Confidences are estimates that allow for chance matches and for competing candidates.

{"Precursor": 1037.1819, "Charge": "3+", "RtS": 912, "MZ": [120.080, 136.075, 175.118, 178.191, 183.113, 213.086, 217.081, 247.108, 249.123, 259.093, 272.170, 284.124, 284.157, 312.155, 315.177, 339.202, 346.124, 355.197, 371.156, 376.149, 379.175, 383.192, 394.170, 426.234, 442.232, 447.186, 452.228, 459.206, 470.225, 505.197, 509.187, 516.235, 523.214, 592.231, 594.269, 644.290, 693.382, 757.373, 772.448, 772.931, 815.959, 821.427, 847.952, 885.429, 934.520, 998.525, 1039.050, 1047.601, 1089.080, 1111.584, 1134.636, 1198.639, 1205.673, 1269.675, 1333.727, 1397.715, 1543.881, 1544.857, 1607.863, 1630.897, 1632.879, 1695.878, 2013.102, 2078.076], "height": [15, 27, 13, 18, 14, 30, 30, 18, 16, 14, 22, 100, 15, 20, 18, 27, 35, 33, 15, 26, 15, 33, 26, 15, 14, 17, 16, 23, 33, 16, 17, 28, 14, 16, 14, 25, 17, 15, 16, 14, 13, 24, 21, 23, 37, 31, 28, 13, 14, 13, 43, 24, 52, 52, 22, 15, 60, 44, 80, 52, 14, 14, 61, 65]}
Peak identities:
175.118: y1
379.175: y3
516.235: y4
644.290: y5
757.373: y6
885.429: y7
998.525: y8
1111.584: y9
1198.639: y10
1269.675: y11
1397.715: y12
1607.863: y14
847.952: y15^2
1039.050: y19^2
459.206: b4
315.177: y3-64
693.382: y6-64
934.520: y8-64
1047.601: y9-64
1134.636: y10-64
1205.673: y11-64
1333.727: y12-64
1630.897: y15-64
183.113: b2-18
312.155: b3-18
284.124: int(PDA)
339.202: int(PLQ)
346.124: int(SEE)
355.197: int(AVSP)
376.149: int(YPD)
383.192: int(PDAV)
426.234: int(SPLQ)
447.186: int(YPDA)
470.225: int(PDAVS)
509.187: int(SEEY)
523.214: int(FYPD)
120.080: immonium F
136.075: immonium Y
Best candidate: LSEEYTFYPDAVSPLQASILQLQHGM(+15.99)R
Conf.: 99%
Not ruled out: none close
Modified residues: oxidation on M26
Elemental formula: C139H213N35O44S
Calculated mass: 3108.5226 Da
Share of listed intensity explained: 64%
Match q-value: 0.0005
Measured neutral mass: 3108.524 Da
Residues whose order the peaks leave open: L1-E4, Y5-Y8, P9-V12, P14-L15, G25-M26

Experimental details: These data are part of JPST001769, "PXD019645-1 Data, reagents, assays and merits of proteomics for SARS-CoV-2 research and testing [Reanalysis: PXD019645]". Digestion of the proteins employed trypsin. MS instrument: Orbitrap Fusion Lumos.